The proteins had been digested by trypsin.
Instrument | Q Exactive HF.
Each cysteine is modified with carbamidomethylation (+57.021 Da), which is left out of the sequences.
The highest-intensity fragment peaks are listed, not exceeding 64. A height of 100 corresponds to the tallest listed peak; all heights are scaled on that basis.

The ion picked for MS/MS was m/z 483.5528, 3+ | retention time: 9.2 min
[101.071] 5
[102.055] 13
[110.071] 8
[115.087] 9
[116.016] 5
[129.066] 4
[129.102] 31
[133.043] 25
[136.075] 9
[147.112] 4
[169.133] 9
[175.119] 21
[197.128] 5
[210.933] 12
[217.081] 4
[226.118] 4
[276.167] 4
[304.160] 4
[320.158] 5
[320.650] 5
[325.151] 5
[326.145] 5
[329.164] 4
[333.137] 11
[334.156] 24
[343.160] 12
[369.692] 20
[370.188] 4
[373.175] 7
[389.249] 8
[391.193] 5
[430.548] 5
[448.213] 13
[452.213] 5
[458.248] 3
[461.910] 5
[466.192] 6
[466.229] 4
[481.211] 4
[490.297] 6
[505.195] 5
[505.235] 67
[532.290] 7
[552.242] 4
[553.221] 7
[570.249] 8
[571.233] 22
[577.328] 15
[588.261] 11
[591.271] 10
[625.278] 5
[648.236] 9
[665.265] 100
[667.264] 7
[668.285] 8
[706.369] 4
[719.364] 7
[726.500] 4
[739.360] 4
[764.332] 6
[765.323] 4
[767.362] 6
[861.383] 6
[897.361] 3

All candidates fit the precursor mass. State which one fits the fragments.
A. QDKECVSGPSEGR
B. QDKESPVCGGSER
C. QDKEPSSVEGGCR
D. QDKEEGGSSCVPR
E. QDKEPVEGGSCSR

Chosen: B (QDKESPVCGGSER).

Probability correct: 0.99
Assigned peaks: 175.12: y(1); 304.16: y(2); 391.19: y(3); 448.21: y(4); 505.24: y(5); 665.27: y(6); 333.14: y(6)(2+); 764.33: y(7); 861.38: y(8); 588.26: b(5); 343.16: b(6)(2+); 648.24: y(6)-NH3; 570.25: b(5)-H2O; 571.23: b(5)-NH3; 668.29: b(6)-NH3; 334.16: b(6)-H2O(2+); 767.36: b(7)-NH3; 101.07: a(1); 169.13: int. PV-CO; 197.13: int. PV; 217.08: int. ES; 102.06: immonium E; 133.04: immonium C(cam)
Likely also present: RKEESDESTLTR (3+), giving 276.17: y(2); 389.25: y(3); 490.30: y(4); 577.33: y(5); 706.37: y(6)